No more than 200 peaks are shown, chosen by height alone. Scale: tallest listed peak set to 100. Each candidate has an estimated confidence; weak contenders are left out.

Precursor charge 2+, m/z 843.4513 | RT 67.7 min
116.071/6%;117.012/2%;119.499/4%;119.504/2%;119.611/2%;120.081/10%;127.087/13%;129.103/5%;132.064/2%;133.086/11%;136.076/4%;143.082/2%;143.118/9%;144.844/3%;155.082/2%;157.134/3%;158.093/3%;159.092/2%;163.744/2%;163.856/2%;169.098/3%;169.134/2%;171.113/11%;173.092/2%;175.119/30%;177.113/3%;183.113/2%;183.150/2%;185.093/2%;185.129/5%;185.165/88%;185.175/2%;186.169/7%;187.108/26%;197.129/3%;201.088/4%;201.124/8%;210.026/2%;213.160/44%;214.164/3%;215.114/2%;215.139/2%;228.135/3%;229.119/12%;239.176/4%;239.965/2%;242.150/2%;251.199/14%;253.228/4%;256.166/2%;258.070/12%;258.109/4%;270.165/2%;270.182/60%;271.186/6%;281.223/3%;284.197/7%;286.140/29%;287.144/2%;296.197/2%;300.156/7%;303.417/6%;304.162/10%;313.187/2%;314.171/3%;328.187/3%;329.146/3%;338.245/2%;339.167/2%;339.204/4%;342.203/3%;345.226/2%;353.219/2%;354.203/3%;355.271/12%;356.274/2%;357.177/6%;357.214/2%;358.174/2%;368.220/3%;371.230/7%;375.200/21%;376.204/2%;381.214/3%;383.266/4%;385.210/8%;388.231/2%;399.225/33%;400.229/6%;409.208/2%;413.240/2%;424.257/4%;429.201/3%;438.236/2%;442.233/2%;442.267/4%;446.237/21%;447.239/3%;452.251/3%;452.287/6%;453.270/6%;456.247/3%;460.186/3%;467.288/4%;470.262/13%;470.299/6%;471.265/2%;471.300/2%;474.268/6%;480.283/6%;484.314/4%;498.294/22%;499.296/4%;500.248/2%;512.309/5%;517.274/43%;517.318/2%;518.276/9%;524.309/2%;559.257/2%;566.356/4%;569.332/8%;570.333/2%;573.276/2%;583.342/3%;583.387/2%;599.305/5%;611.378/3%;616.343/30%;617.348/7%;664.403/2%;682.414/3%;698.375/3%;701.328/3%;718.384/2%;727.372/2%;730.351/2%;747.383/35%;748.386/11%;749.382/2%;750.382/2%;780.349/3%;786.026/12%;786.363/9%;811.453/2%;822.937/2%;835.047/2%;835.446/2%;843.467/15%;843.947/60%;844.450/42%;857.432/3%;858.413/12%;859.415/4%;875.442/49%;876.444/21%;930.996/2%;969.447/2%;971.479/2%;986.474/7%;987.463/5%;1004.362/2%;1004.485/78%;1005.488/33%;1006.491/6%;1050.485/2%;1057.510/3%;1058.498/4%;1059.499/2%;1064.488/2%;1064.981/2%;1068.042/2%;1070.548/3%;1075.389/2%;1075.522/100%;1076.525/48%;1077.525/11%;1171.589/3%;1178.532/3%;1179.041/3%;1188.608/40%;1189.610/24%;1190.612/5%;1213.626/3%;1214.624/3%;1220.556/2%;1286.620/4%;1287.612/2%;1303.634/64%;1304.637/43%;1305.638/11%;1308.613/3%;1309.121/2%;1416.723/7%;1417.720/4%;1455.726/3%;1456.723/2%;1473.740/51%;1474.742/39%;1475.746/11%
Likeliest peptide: VIGLDLAEQMVAAAER
Assignment confidence: 99%
Modifications: none
Molecular formula: C72H124N20O24S
Monoisotopic mass: 1684.8818 Da
Precursor error: +3.7 ppm
Explained intensity: 73%
Bond coverage: 14 of 15
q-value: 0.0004
From protein: Putative Ubiquinone/menaquinone biosynthesis methyltransferase UbiE (NITINOP_1526, A0A0S4KR78)
Protein positions: 78-93
Taxon: Candidatus Nitrospira
Observed mass: 1684.888 Da
Residues the ladder does not order: V1-I2
Fragment assignments:
y10: 1075.522
a2: 185.165
y9: 1004.485
y12: 1303.634
b3: 270.182
y14: 1473.740
y8: 875.442
y10 iso1: 1076.525
b2: 213.160
y5: 517.274
y12 iso1: 1304.637
y11: 1188.608
y14 iso1: 1474.742
y7: 747.383
int IGLD: 399.225
y9 iso1: 1005.488
y1: 175.119
y6: 616.343
int GLD: 286.140
y11 iso1: 1189.610
b5: 498.294
y3: 375.200
y8 iso1: 876.444
y4: 446.237
a4: 355.271
int LD: 229.119
y8-NH3: 858.413
int IG: 171.113
y7 iso1: 748.386
y12 iso2: 1305.638
y10 iso2: 1077.525
y14 iso2: 1475.746
y2: 304.162
int IG-CO: 143.118
y5 iso1: 518.276
int LD-CO: 201.124
int IGL: 284.197
y13: 1416.723
y9-H2O: 986.474
a2 iso1: 186.169
int DLA: 300.156
y6 iso1: 617.348
a5: 470.299
b5-H2O: 480.283
y9 iso2: 1006.491
int IGLD iso1: 400.229
b3 iso1: 271.186
y11 iso2: 1190.612
y9-NH3: 987.463
int LA: 185.129
y10-NH3: 1058.498
int AE: 201.088
b5 iso1: 499.296
int EQ: 258.109
y13 iso1: 1417.720
y8-NH3 iso1: 859.415
b4: 383.266
int LDL: 342.203
y4 iso1: 447.239
b6: 611.378
y14-H2O: 1455.726
y8-H2O: 857.432
int LA-CO: 157.134
b2 iso1: 214.164
b10: 1070.548
int AEQM: 460.186
int AEQ: 329.146
y10-H2O: 1057.510
y1-NH3: 158.093
b7: 682.414
y11-NH3: 1171.589
int LAE: 314.171
int DLAE: 429.201
a5 iso1: 471.300
int VAA: 242.150
y3-NH3: 358.174
a6: 583.387
y5-NH3: 500.248
b8: 811.453
y14-H2O iso1: 1456.723
int AA: 143.082
int LDLA: 413.240
int VAAA: 313.187
y3 iso1: 376.204
y7 iso2: 749.382
y10-NH3 iso1: 1059.499
y7-NH3: 730.351
a4 iso1: 356.274
int GLD iso1: 287.144
b7-H2O: 664.403
int AE-CO: 173.092
int LAEQ: 442.233
y7 iso3: 750.382

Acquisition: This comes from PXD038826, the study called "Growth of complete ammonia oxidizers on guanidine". The sample was sourced from Candidatus Nitrospira inopinata. Protease: trypsin. These are HCD spectra acquired on Q Exactive HF.